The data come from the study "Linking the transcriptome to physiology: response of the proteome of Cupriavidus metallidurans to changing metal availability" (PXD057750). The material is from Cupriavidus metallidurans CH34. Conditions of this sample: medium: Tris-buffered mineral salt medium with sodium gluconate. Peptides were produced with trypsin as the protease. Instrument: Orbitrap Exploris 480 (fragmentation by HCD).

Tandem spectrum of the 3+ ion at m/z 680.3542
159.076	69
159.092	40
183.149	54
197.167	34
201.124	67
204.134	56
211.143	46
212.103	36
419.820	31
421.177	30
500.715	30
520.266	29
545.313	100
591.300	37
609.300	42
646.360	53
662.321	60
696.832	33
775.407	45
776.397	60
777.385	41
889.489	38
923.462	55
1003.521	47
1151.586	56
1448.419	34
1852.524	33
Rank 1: KYLDAQGFIDIETPMLGK (99%)
Mods: none
Calculated monoisotopic mass: 2038.0445 Da
Error: -1.8 ppm
Bonds covered: 8 of 17
Protein match: Aspartate--tRNA(Asp/Asn) ligase (aspS, Q1LRG2)
Species: Cupriavidus metallidurans
Order taken from the database: K1-G7, P14-L16, G17-K18
Identified fragments: 204.13 -> y2+, 545.31 -> y5+, 646.36 -> y6+, 775.41 -> y7+, 776.40 -> b7+, 923.46 -> b8+, 1003.52 -> y9+, 1151.59 -> b10+